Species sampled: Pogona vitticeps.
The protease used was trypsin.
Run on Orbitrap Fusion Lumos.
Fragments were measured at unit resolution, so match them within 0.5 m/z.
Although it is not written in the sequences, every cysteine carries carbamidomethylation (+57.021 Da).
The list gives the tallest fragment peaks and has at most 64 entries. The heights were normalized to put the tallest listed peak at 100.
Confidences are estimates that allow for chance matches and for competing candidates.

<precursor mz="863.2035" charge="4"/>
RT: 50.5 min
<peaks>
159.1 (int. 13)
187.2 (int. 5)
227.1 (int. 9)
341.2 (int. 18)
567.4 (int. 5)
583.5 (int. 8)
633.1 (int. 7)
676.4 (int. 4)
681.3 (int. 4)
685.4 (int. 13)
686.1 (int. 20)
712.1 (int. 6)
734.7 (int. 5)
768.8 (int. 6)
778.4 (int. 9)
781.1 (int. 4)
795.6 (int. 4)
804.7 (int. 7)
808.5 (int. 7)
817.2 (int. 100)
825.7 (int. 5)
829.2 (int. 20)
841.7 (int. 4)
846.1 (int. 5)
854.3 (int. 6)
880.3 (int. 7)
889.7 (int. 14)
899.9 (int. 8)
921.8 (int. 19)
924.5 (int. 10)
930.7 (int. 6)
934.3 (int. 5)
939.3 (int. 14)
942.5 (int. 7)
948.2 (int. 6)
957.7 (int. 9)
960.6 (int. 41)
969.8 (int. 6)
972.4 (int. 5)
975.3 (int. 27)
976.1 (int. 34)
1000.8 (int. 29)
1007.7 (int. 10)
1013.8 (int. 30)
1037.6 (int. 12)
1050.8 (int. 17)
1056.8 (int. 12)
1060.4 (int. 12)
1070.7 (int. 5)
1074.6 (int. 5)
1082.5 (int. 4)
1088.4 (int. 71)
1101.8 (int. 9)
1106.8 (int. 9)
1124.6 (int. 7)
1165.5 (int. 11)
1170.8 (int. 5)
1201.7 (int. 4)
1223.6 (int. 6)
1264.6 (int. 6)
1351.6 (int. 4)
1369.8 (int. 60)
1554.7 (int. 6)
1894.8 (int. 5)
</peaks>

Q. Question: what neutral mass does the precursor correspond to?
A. 3448.785 Da, which is the difference m/z − 1.00728 multiplied by 4.

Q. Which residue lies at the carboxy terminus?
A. Lysine [K].

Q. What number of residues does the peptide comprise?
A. Residues: 34.

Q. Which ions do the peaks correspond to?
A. 960.6 [y9], 1088.4 [y10 +K], 1201.7 [y11 +I], 1369.8 [y13 +PA], 685.4 [y13^2+], 778.4 [y15^2+ +SV], 829.2 [y16^2+ +T], 921.8 [y18^2+ +NA], 1000.8 [y20^2+ +SA], 1106.8 [y22^2+ +LV], 1170.8 [y23^2+ +K], 781.1 [y23^3+], 899.9 [y27^3+], 975.3 [y29^3+ +PE], 187.2 [b2 +SV], 924.5 [b9], 1351.6 [b13], 1894.8 [b19], 942.5 [y9-H2O], 1070.7 [y10-H2O], 159.1 [a2 or y3^2+]

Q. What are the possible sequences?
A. SVPENPENGADKLVSANATSVPAIKPTGPQYAVK 0.99

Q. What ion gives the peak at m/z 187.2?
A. Peak at m/z 187.2, assigned b2: the first 2 residues (SV), charge 1+.

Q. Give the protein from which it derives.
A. PDZ and LIM domain protein 5 isoform X1 (PDLIM5, A0ABM5GK33), residues 629 to 662.